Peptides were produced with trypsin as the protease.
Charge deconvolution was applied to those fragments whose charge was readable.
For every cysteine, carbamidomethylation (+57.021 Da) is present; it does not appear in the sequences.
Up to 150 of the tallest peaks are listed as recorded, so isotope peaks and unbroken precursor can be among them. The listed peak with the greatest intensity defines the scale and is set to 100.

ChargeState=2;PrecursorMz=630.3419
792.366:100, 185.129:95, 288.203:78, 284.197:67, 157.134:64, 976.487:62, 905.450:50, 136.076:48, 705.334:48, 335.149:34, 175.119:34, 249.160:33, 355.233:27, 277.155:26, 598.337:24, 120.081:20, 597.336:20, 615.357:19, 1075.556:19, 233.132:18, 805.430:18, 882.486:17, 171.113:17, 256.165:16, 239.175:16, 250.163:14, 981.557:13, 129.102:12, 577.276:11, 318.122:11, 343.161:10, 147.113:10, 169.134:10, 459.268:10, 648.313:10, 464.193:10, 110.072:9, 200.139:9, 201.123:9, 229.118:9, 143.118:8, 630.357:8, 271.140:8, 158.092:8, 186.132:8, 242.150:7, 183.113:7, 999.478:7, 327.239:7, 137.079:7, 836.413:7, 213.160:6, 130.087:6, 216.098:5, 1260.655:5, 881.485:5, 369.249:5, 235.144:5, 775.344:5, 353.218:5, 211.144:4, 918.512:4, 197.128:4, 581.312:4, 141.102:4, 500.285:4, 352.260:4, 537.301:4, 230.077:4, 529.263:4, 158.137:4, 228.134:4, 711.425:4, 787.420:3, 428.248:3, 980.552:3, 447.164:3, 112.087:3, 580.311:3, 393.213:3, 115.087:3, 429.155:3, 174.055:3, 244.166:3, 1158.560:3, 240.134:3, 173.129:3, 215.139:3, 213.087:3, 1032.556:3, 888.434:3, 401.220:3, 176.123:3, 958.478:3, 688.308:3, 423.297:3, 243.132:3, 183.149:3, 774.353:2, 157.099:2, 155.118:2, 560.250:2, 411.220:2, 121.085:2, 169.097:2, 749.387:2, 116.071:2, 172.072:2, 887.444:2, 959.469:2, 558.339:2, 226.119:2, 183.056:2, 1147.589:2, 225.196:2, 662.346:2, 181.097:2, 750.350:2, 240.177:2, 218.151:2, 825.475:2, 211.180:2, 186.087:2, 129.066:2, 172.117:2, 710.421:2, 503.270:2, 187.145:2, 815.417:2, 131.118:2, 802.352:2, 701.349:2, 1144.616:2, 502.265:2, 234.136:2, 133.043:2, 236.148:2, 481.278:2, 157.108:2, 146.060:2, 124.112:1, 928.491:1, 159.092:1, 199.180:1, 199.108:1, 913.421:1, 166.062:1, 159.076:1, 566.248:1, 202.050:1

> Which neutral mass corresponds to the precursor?
1258.669 Da, where the mass equals 2 times (m/z − 1.00728).

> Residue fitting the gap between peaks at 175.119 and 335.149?
For a gap of 160.030, the match is cysteine (C) with carbamidomethylation, with residue mass 160.031.

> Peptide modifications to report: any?
No, none.

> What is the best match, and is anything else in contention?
{"ALVALSGALECR": "99%"}

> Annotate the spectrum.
{"175.119": "y1", "335.149": "y2", "464.193": "y3", "577.276": "y4", "648.313": "y5", "705.334": "y6", "792.366": "y7", "905.450": "y8", "976.487": "y9", "1075.556": "y10", "185.129": "b2", "284.197": "b3", "355.233": "b4", "157.108": "y1-18", "158.092": "y1-17", "318.122": "y2-17", "447.164": "y3-17", "560.250": "y4-17", "688.308": "y6-17", "774.353": "y7-18", "775.344": "y7-17", "887.444": "y8-18", "958.478": "y9-18", "959.469": "y9-17", "157.134": "a2", "327.239": "a4", "129.066": "int GA", "143.118": "int VA-28", "171.113": "int VA", "173.129": "int LS-28", "183.113": "int LS-18", "201.123": "int LS", "213.160": "int LV", "215.139": "int LE-28", "216.098": "int SGA", "242.150": "int GAL", "243.132": "int LE", "112.087": "R-17 immonium", "133.043": "C(cam) immonium", "158.137": "a2+i", "172.117": "int VA+i", "176.123": "y1+i", "186.132": "b2+i"}